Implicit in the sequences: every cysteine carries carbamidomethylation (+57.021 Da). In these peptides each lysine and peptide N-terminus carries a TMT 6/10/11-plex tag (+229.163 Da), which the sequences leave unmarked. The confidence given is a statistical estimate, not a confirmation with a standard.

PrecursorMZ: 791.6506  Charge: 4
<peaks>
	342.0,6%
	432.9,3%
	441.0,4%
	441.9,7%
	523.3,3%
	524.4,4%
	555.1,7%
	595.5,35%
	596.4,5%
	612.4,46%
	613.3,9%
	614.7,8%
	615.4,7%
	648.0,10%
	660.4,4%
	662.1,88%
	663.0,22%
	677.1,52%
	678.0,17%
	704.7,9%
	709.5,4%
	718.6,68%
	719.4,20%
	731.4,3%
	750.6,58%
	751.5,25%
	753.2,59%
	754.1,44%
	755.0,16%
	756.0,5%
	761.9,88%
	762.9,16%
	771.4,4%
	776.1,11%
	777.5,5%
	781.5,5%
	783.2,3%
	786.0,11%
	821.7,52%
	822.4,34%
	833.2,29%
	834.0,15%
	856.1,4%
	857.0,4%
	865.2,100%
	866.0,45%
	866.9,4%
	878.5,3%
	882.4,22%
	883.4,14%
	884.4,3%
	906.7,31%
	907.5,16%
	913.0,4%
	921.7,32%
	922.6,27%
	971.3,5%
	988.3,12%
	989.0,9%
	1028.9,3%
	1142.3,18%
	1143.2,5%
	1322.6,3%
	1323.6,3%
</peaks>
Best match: HGEEVTPEDVLSAAM[Oxidation]YPDVFAHFK (confidence 0.99)
Modified residues: oxidation on M15
Intensity explained: 66%
Neutral mass: 3162.573 Da
Peak identities: 441.9 (b6++) | 523.3 (y2) | 595.5 (y8++) | 612.4 (b9++) | 614.7 (y14+++) | 648.0 (y15+++) | 660.4 (y3) | 662.1 (b10++) | 677.1 (y9++) | 718.6 (b11++) | 731.4 (y4) | 750.6 (y10++) | 753.2 (b12-H2O++) | 761.9 (b12++) | 781.5 (b5) | 786.0 (y11++) | 821.7 (y12++) | 833.2 (b14++) | 856.1 (y13-H2O++) | 865.2 (y13++) | 878.5 (y5) | 882.4 (b6) | 883.4 (b6 iso1) | 906.7 (b15++) | 921.7 (y14++) | 971.3 (y15++) | 988.3 (b16++) | 1322.6 (b10) | 1323.6 (b10 iso1)

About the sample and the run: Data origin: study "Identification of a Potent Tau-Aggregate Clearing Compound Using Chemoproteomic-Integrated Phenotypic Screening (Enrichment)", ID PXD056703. Sample source (organism): Homo sapiens. Live SH-SY5Y cells treated with probe (5 µM) ± competitor (25 µM) 30 min; lysis, CuAAC click to biotin-azide, MeOH/CHCl3 precipitation, reduction/alkylation, streptavidin enrichment, on-bead trypsin digestion, TMT labelling, fractionation; Orbitrap Fusion Lumos. The sample: strain: SH-SY5Y; material: cell lysate; extract: streptavidin enrichment of probe-labelled proteins. Proteolysis was carried out with trypsin. Instrument used: Orbitrap Fusion Lumos. Fragmentation used: CID. Fragments were measured at unit resolution, so match them within 0.5 m/z.